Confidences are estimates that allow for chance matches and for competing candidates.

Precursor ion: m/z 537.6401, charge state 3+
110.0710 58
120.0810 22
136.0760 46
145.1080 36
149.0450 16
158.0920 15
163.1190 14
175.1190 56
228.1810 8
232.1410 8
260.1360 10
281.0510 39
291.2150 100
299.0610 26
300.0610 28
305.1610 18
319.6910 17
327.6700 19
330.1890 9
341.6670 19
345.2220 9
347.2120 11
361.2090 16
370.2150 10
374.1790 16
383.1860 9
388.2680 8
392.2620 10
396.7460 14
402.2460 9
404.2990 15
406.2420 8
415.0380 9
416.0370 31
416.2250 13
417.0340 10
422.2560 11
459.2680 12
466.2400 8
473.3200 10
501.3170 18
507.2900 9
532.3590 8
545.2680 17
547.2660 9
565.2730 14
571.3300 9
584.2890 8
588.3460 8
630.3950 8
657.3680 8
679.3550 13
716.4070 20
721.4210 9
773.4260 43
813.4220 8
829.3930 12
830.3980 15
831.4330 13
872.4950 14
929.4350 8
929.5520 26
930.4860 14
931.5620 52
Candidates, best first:
#1 [+144.1021]-SLVGHTVGGAAGVVSR, probability 0.99
Modifications: an iTRAQ 4-plex tag on the N-terminus
Chemical formula: C66[13C]3H119N22[15N]O21
Calculated mass: 1609.9022 Da
Precursor error: -2.3 ppm
Matched intensity: 29%
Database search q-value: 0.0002
Protein: Intermembrane lipid transfer protein VPS13C (Vps13c, Q8BX70)
Annotation:
  110.07 imm. H
  145.11 cleaved tag
  158.09 y1-NH3
  175.12 y1
  232.14 b1
  319.69 b5++
  345.22 b2
  361.21 b6-H2O++
  370.22 b6++
  473.32 a4
  501.32 b4
  588.35 y6
  716.41 y8
  773.43 y9
  872.50 y10

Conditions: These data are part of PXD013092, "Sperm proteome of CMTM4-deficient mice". Taxonomy: Mus musculus. The sample: material: sperm; itraq mix: Cmtm4 knockout and wild type. Digestion enzyme: trypsin. Acquisition was done on Q Exactive.